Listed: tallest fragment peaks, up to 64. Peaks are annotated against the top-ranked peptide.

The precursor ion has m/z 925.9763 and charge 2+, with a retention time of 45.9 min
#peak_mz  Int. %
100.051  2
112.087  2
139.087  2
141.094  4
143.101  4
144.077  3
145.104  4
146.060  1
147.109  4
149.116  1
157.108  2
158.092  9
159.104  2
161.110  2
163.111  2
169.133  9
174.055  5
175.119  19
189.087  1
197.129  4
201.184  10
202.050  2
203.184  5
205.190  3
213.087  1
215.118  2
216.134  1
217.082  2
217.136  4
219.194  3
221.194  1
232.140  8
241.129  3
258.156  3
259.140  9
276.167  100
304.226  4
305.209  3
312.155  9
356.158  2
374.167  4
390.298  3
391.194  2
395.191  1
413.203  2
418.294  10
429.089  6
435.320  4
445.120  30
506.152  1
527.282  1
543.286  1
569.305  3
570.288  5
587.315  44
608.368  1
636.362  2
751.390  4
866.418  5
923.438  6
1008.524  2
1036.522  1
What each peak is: y1 +R 175.119, y2 +T 276.167, y3 +D 391.194, y5 +PV 587.315, b1 +[iTRAQ8plex]-L 418.294, b2 +W[Dioxidation] 636.362, b3 +D 751.390, b4 +D 866.418, b5 +G 923.438, b6 +I 1036.522, y1-H2O 157.108, y1-NH3 158.092, y2-H2O 258.156, y2-NH3 259.140, y3-NH3 374.167, y5-H2O 569.305, y5-NH3 570.288, a1 390.298, a2 608.368, a6 1008.524, int(PV-CO) 169.133, int(DT-CO) 189.087, int(PV) 197.129, int(DP) 213.087, int(DT) 217.082, int(DPV) 312.155, int(PVDT) 413.203, int(W[Dioxidation]DDG) 506.152, R-NH3 immonium 112.087, cleaved tag 305.209
Proposed peptide: [iTRAQ8plex]-LW[Dioxidation]DDGIIDPVDTR
Conf.: 0.90
Molecular formula: C74[13C]7H127N20[15N]O28; Error: +0.9 ppm; Explained intensity: 68%; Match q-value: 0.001; Order not shown by the fragments: I7-D8, P9-V10

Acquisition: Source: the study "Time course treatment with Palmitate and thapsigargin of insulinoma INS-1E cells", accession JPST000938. Organism of origin: Rattus rattus. Proteins were proteolysed with trypsin. Instrument: LTQ Orbitrap Velos; fragmentation: HCD.